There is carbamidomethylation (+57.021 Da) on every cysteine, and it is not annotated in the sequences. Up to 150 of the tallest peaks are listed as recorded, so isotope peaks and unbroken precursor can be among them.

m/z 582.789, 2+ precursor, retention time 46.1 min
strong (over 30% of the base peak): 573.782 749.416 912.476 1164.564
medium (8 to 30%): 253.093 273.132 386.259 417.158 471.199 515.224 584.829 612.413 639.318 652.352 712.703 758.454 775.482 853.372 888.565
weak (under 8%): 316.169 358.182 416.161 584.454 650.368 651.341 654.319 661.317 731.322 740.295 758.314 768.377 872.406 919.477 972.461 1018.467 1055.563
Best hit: DHYVNELFK [near certain]
Monoisotopic mass: 1163.5611 Da
Matched intensity: 59%
Bond coverage: 5 of 8
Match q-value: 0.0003
Order taken from the database: D1-H2, N5-E6, L7-F8
Peak identities: y6 at 749.416 | y7 at 912.476 | b2 at 253.093 | b3 at 416.161 | b4 at 515.224 | b6 at 758.314 | b8 at 1018.467 | b6-H2O at 740.295 | b7-H2O at 853.372 | precursor-H2O 2+ at 573.782 | precursor at 1164.564

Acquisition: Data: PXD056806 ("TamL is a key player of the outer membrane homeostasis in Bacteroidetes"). The sample analysed here came from Flavobacterium johnsoniae. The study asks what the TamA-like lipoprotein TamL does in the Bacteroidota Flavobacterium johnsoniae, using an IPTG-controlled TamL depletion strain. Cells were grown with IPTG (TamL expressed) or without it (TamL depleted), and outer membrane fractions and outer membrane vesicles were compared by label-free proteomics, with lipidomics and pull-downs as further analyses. Sample conditions: medium: CYE medium. The digestion used trypsin. Instrument of acquisition: timsTOF Pro.